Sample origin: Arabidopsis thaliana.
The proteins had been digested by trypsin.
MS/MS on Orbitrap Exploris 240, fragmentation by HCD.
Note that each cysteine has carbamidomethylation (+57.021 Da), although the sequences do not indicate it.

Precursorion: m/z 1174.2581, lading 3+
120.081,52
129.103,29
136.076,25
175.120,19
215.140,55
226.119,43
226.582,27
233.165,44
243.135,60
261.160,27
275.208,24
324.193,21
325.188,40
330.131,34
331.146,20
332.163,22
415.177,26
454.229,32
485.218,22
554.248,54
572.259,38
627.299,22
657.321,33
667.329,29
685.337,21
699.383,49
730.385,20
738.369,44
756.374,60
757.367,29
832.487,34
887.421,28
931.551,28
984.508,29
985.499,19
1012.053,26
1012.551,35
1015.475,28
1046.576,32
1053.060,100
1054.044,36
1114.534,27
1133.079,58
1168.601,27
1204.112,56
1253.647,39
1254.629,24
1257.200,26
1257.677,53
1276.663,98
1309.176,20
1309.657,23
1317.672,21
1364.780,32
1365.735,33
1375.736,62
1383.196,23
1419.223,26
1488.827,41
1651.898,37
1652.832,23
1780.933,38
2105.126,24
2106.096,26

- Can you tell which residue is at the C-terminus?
  Lysine, K.

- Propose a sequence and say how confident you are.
  ELVDDLAMQVAACPQVEYLVTEDVSEEIVKK, 99%

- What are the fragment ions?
  275.208 y2 +KK | 832.487 y7 | 931.551 y8 +V | 1046.576 y9 +D | 1276.663 y11 +TE | 1375.736 y12 +V | 1488.827 y13 +L | 1651.898 y14 +Y | 1780.933 y15 +E | 2105.126 y18 +PQV | 1053.060 y18²⁺ | 1133.079 y19²⁺ +C | 1168.601 y20²⁺ +A | 1204.112 y21²⁺ +A | 1253.647 y22²⁺ +V | 1317.672 y23²⁺ +Q | 1383.196 y24²⁺ +M | 243.135 b2 +EL | 572.259 b5 +VDD | 685.337 b6 +L | 756.374 b7 +A | 887.421 b8 +M | 1015.475 b9 +Q | 1114.534 b10 +V | 129.103 y1-H2O | 1309.176 y23-NH3²⁺ | 324.193 b3-H2O | 554.248 b5-H2O | 667.329 b6-H2O | 738.369 b7-H2O | 215.140 a2 | 226.119 internal PQ | 325.188 internal PQV | 330.131 internal VDD | 331.146 internal AMQ | 454.229 internal PQVE | 485.218 internal CPQV | 730.385 internal PQVEYL | 136.076 immonium Y